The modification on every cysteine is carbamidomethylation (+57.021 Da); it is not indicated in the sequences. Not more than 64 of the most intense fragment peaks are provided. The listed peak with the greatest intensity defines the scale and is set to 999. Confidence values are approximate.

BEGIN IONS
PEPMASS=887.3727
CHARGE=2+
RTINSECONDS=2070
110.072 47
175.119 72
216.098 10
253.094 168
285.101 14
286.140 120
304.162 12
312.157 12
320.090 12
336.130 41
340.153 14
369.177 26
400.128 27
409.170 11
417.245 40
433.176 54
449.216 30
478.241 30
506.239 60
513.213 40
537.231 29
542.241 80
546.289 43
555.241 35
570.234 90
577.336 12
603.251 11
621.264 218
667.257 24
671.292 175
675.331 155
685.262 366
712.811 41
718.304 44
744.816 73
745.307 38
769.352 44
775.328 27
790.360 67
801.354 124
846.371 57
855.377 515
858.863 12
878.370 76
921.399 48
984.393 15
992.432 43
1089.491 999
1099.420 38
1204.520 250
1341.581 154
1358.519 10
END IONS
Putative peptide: GDLM(ox)HDPAMDEELER, probability 0.99
Monoisotopic mass: 1772.7346 Da
Precursor error: -2.1 ppm
Cleavages seen: 14 of 14
From protein: Centriolar satellite-associated tubulin polyglutamylase complex regulator 1 (CSTPP1, Q9H6J7)
Protein positions: 259-273
Measured neutral mass: 1772.731 Da
Order not shown by the fragments: none
Matched peaks: 175.119 -> y1, 304.162 -> y2, 417.245 -> y3, 546.289 -> y4, 675.331 -> y5, 790.360 -> y6, 921.399 -> y7, 992.432 -> y8, 1089.491 -> y9, 1204.520 -> y10, 1341.581 -> y11, 671.292 -> y11 2+, 744.816 -> y12 2+, 801.354 -> y13 2+, 858.863 -> y14 2+, 286.140 -> b3, 433.176 -> b4, 570.234 -> b5, 685.262 -> b6, 984.393 -> b9, 1099.420 -> b10, 712.811 -> y12-CH4SO 2+, 769.352 -> y13-CH4SO 2+, 369.177 -> b4-CH4SO, 506.239 -> b5-CH4SO, 621.264 -> b6-CH4SO, 667.257 -> b6-H2O, 542.241 -> a5, 855.377 -> parent-CH4SO 2+, 878.370 -> parent-H2O 2+, 253.094 -> internal HD, 285.101 -> internal M(ox)H, 400.128 -> internal M(ox)HD, 513.213 -> internal DLM(ox)H, 110.072 -> H immonium

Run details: Organism: Homo sapiens. Protease: trypsin. Ions fragmented via HCD.